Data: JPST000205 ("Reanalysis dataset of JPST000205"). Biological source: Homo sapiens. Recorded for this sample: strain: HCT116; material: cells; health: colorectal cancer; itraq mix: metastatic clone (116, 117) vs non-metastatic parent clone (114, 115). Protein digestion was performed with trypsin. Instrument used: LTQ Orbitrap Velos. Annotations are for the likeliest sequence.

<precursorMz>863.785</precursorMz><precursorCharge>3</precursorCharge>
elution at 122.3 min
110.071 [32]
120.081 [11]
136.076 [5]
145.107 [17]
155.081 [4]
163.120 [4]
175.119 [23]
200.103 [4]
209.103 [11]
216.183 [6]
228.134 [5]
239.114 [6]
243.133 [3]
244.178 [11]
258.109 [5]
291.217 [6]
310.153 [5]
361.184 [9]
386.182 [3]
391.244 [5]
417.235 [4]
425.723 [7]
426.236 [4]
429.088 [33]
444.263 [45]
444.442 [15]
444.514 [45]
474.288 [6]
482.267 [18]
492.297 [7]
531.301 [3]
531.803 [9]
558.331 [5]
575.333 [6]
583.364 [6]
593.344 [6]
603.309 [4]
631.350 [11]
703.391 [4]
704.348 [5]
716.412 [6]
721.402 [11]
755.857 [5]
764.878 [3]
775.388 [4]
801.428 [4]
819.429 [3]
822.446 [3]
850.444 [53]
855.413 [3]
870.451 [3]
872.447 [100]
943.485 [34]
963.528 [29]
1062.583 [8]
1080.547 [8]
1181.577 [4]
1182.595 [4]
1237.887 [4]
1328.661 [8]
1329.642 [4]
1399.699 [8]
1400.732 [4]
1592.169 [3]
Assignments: 175.12 y(1) +R, 361.18 y(3) +AD, 603.31 y(5) +LE, 704.35 y(6) +T, 775.39 y(7) +A, 872.45 y(8) +P, 943.49 y(9) +A, 1080.55 y(10) +H, 1181.58 y(11) +T, 1328.66 y(12) +F, 1399.70 y(13) +A, 870.45 y(16)^2 +LVQ, 244.18 b(1) +(+144.10)-V, 391.24 b(2) +F, 492.30 b(3) +T, 593.34 b(4) +T, 721.40 b(5) +Q, 850.44 b(6) +E, 963.53 b(7) +L, 1062.58 b(8) +V, 855.41 y(8)-NH3, 755.86 y(14)-NH3^2, 474.29 b(3)-H2O, 575.33 b(4)-H2O, 703.39 b(5)-H2O, 216.18 a(1), 822.45 a(6), 200.10 internal QA, 209.10 internal HA, 228.13 internal VQ, 239.11 internal TH, 243.13 internal EL, 258.11 internal QE, 310.15 internal THA, 386.18 internal FTH, 110.07 immonium H, 120.08 immonium F
Ranking:
1. (+144.10)-VFTTQELVQAFTHAPATLEADR - confident
Modifications: an iTRAQ 4-plex tag on the N-terminus
Molecular formula: C113[13C]3H181N30[15N]O36
Calculated monoisotopic mass: 2588.3357 Da
Intensity explained: 63%
Cleavages seen: 19 of 21
Protein match: Activator of 90 kDa heat shock protein ATPase homolog 1 (AHSA1, O95433)
Neutral mass: 2588.333 Da
Order not shown by the fragments: L18-E19, A20-D21